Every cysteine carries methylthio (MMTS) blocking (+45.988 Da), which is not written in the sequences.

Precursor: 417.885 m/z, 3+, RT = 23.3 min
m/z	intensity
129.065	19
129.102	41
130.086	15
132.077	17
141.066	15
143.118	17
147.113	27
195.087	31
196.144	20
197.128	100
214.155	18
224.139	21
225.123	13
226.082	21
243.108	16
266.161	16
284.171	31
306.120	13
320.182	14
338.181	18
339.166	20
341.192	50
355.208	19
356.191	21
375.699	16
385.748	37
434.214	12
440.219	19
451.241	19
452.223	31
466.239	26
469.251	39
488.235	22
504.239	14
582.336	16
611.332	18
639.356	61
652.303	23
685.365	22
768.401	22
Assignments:
  639.356 y6
  341.192 y3
  129.102 y1-H2O
  469.251 y4
  452.223 y4-NH3
  195.087 int(GH)
  284.171 y2
  147.113 y1
  466.239 b4-H2O
  652.303 b6-H2O
  768.401 y7
  224.139 b2-H2O
  356.191 b3
  339.166 b3-NH3
  451.241 y4-H2O
  440.219 y8-NH3²⁺
  214.155 a2
  338.181 b3-H2O
  375.699 y7-H2O²⁺
  266.161 y2-H2O
  243.108 int(NQ)
  582.336 y5
  130.086 y1-NH3
  320.182 y6²⁺
  225.123 b2-NH3
Matches:
  QLNQEGLQGHK: confident, 99%
Molecular formula: C52H86N18O18 | Calculated monoisotopic mass: 1250.6367 Da | Share of listed intensity explained: 63% | Bond coverage: 8 of 10 | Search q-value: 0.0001 | From protein: non-specific serine/threonine protein kinase (AXG93_1962s1450, A0A176WDH3) | Position in protein: 130-140 | Taxon: Marchantia polymorpha

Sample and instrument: This sample is of Marchantia polymorpha origin. The peptides come from proteins digested with trypsin. The measurements used Orbitrap Exploris 480 as the mass spectrometer and HCD for fragmentation.